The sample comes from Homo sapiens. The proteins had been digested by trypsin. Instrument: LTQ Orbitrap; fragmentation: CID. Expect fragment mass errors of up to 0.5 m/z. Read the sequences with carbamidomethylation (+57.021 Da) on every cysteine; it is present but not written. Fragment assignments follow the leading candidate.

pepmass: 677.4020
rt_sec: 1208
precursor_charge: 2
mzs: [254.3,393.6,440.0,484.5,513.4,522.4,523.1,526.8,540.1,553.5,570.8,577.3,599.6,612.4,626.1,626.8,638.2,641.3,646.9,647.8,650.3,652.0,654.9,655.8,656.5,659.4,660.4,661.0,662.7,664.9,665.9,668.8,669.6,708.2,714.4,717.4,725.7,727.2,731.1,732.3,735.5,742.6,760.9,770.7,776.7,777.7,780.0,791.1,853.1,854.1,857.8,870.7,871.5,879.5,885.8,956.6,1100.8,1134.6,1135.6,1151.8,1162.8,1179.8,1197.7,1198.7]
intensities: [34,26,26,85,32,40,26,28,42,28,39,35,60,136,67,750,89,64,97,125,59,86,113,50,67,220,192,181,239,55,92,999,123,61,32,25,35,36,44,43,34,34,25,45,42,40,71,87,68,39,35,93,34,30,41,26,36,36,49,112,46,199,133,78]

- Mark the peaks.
  254.3 [b2], 484.5 [y4], 599.6 [y12(2+)], 612.4 [y5], 641.3 [b7], 668.8 [prec-H2O(2+)], 742.6 [b8], 870.7 [b9], 885.8 [y8], 956.6 [y9], 1100.8 [y11], 1151.8 [a12], 1162.8 [b12-NH3], 1179.8 [b12], 1197.7 [y12], 1198.7 [y12 iso1]

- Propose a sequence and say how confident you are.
  RPGSAATTKPIVR 99%

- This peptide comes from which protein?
  Centrosomal protein of 131 kDa (CEP131, Q9UPN4), residues 32 to 44.

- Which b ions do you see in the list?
  b2, b7, b8, b9 and b12.